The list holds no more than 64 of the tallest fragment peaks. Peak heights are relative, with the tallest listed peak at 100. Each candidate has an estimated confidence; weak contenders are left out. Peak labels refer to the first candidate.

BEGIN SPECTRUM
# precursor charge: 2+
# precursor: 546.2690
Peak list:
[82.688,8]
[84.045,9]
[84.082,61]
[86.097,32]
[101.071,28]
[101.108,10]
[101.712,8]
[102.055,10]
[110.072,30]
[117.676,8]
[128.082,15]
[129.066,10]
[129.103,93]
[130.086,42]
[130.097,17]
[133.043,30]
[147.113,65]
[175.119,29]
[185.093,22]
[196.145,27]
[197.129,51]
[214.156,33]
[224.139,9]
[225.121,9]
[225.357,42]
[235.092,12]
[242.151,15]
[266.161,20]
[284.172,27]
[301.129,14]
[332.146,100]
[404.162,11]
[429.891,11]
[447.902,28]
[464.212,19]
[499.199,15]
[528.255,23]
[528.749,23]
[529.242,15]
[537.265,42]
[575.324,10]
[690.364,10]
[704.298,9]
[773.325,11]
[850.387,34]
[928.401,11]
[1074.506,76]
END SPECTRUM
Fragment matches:
y1	147.113
y2	284.172
y4	575.324
y5	690.364
y6	850.387
b2	242.151
y1-H2O	129.103
y1-NH3	130.086
y2-H2O	266.161
b2-H2O	224.139
b2-NH3	225.121
b4-H2O	499.199
b7-NH3	928.401
b7-H2O++	464.212
a1	101.071
a2	214.156
precursor-H2O++	537.265
internal C[Carbamidomethyl]DK	404.162
imm Q-NH3	84.045
imm K-NH3	84.082
imm L/I	86.097
imm K	101.108
imm H	110.072
imm C(cam)	133.043
Proposed peptides:
1. QLC[Carbamidomethyl]DKYHK, 0.99
Modifications: carbamidomethylation on C3 | Formula: C47H74N14O14S | Cleavages seen: 5 of 7 | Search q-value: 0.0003 | Order not fixed by the main ion series: Q1-L2, K5-Y6

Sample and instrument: Species listed for the study: Chlamydomonas reinhardtii and Saccharomyces cerevisiae. The sample: material: cell lysate; medium: full medium with 2% glucose; extract: GFP-Trap co-immunoprecipitation, on-bead tryptic digest. Digest: trypsin. Acquired on Q Exactive HF. Charge deconvolution was applied to those fragments whose charge was readable.